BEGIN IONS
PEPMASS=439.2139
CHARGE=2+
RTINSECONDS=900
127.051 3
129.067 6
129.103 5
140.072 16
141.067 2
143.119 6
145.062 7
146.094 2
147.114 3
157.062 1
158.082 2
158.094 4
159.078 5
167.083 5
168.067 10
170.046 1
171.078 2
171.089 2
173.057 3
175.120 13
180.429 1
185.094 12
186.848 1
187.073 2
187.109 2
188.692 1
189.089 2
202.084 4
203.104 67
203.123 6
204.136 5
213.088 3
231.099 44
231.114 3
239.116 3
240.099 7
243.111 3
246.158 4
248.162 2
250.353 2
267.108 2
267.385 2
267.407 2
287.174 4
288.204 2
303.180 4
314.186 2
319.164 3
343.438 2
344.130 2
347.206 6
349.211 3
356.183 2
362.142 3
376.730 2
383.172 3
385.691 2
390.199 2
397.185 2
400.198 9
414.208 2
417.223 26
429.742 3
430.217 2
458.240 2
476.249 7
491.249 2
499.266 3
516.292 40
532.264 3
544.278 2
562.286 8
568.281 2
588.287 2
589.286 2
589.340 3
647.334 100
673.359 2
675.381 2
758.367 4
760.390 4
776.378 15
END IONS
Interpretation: TEMVNQR
Posterior probability: 0.99
Other candidates: -
Modified residues: none
Formula: C34H60N12O13S
Monoisotopic mass: 876.4124 Da
Precursor error: +1.0 ppm
Matched intensity: 61%
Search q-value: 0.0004
Order not shown by the fragments: none
Ion assignments: y1-NH3 158.09; y1 175.12; a2 203.10; b2-H2O 213.09; b2 231.10; int. NQ 243.11; y2 303.18; b3-H2O 344.13; b3 362.14; y3-NH3 400.20; y3 417.22; y4-NH3 499.27; y4 516.29; y5 647.33; y6-H2O 758.37; y6 776.38

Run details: The peptides come from proteins digested with trypsin. Acquisition: HCD on Orbitrap Exploris 480.